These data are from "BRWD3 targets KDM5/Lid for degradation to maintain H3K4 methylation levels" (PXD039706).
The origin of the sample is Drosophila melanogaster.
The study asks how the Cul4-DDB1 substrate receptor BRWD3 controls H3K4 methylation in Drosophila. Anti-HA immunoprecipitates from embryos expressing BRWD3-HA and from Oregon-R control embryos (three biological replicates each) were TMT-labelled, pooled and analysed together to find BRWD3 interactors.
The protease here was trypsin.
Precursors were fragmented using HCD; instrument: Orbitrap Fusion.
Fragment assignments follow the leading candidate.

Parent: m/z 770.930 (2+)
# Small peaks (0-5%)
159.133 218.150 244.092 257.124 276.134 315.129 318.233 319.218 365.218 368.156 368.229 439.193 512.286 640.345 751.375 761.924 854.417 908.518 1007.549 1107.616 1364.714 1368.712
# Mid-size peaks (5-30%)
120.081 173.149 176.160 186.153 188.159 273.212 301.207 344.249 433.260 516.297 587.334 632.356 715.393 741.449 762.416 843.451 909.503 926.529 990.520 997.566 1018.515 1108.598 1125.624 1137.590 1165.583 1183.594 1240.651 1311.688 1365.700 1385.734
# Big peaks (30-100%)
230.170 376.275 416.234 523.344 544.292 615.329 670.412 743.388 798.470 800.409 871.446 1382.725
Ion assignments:
y1	376.275
y2	523.344
y3	670.412
y4	741.449
y5	798.470
y6	926.529
y7	997.566
y8	1125.624
y9	1240.651
b1	301.207
b2	416.234
b3	544.292
b4	615.329
b5	743.388
b6	800.409
b7	871.446
b8	1018.515
b9	1165.583
y6-NH3	909.503
y8-NH3	1108.598
b7-NH3	854.417
a1	273.212
a3	516.297
a4	587.334
a5	715.393
a7	843.451
a8	990.520
a9	1137.590
precursor-H2O++	761.924
precursor-NH3++	762.416
int. DQ	244.092
int. AQG	257.124
int. GAF	276.134
int. DQA	315.129
Imm-F	120.081
tag ion	230.170
Suggested sequence: [TMT6plex]-ADQAQGAFFK[TMT6plex]
Conf.: very high
Other contenders: -
Modified residues: a TMT 6/10/11-plex tag on the N-terminus and a TMT 6/10/11-plex tag on K10
Calculated mass: 1539.8451 Da
Intensity explained: 80%
Backbone bonds with an ion: 9 of 9
Source protein: LD38046p (Ipod, Q9W2X1)
Organism: Drosophila melanogaster
Stretches of unproven order: none